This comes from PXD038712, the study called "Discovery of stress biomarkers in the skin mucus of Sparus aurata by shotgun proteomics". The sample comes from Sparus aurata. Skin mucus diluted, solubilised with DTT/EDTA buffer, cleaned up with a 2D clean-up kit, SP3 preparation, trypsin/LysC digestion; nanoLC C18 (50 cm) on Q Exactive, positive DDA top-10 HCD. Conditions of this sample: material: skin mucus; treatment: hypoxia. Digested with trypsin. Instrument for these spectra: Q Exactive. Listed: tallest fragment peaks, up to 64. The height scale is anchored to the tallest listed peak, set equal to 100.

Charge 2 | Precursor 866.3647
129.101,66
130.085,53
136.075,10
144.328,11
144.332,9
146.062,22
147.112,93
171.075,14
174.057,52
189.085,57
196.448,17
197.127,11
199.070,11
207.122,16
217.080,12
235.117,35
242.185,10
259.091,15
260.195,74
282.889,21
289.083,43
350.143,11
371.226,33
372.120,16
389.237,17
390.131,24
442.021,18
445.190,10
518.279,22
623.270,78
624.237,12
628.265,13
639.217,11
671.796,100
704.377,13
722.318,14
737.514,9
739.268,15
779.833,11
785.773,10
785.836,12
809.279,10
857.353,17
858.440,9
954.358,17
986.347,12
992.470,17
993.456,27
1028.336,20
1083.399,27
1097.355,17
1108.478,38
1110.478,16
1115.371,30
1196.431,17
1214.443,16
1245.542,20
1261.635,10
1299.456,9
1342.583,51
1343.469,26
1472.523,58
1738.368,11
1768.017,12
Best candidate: (ac)-MDTPHDC(cam)ESVEEIK
Match confidence: secure, 99%
Other contenders: none
Modifications: acetylation on the N-terminus and carbamidomethylation on C7
Formula: C70H110N18O29S2
Calculated mass: 1730.7128 Da
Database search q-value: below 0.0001
Residues whose order the peaks leave open: C7-E8
Peak labels: 671.796: y11++, 147.112: y1, 623.270: y10++, 260.195: y2, 129.101: y1-H2O, 1472.523: b12, 189.085: internal-DT-CO, 130.085: y1-NH3, 174.057: b1, 1342.583: y11, 289.083: b2, 1108.478: y9, 235.117: internal-PH, 371.226: y3-H2O, 1115.371: b9, 993.456: y8, 1343.469: b11, 390.131: b3, 146.062: a1, 518.279: y4, 1028.336: b8, 1245.542: y10, 857.353: prec-H2O++, 389.237: y3, 1196.431: b10-H2O, 1097.355: b9-H2O, 372.120: b3-H2O, 207.122: internal-PH-CO, 1214.443: b10, 739.268: b6, 259.091: internal-EE, 722.318: y12++, 704.377: y6, 217.080: internal-DT, 624.237: b5, 639.217: internal-PHDC(cam)E, 350.143: internal-PHD, 199.070: internal-DT-H2O, 779.833: y13++, 445.190: internal-ESVE, 242.185: y2-H2O